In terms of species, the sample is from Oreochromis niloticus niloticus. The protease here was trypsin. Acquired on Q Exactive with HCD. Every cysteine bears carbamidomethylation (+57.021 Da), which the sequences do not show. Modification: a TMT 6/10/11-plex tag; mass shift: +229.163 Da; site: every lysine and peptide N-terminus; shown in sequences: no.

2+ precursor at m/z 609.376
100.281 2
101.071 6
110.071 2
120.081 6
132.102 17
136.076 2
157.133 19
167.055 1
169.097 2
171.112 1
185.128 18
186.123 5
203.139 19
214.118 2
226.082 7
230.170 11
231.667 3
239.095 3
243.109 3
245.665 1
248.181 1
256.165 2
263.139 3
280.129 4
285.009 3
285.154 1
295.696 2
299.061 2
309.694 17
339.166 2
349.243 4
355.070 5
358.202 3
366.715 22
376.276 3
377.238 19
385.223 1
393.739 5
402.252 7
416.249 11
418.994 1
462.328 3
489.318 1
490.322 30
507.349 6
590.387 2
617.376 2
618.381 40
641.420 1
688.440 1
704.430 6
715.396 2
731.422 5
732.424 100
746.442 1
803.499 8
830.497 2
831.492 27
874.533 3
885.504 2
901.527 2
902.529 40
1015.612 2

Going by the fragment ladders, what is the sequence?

Neutral precursor mass: 1216.737 Da, from m/z 609.376 at charge 2+.

Reading from the N-terminal end, the b series starts at a proton (1.007):
b1 377.238: +376.231 = F with the terminal +229.16
b2 490.322: +113.084 = L/I
b3 618.381: +128.059 = Q
b4 732.424: +114.043 = N
b5 831.492: +99.068 = V
b6 902.529: +71.037 = A
b7 1015.612: +113.083 = L/I
Between the last b ion and the whole peptide (MH+ - H2O): 184.12 = a gap consistent with A + L/I

Combined: FLQNVAL[184.12 Da]. These steps give only the mass of each gap. Each L may be isoleucine.

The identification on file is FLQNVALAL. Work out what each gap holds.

AL weighs 184.121, for the gap of 184.12.
The whole peptide comes to 1216.738 Da, against 1216.737 measured.

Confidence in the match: almost certain
Fragment ions:
- Imm-Q, 101.07
- Imm-F, 120.08
- y1, 132.10
- internal VA, 171.11
- y2-H2O, 185.13
- internal NV-CO, 186.12
- y2, 203.14
- internal NV, 214.12
- cleaved tag, 230.17
- internal QN, 243.11
- internal ALA, 256.17
- internal NVA, 285.15
- a1, 349.24
- b1, 377.24
- a2, 462.33
- b2, 490.32
- a3, 590.39
- b3, 618.38
- a4, 704.43
- b4-NH3, 715.40
- b4, 732.42
- a5, 803.50
- b5, 831.49
- a6, 874.53
- b6-NH3, 885.50
- b6, 902.53
- b7, 1015.61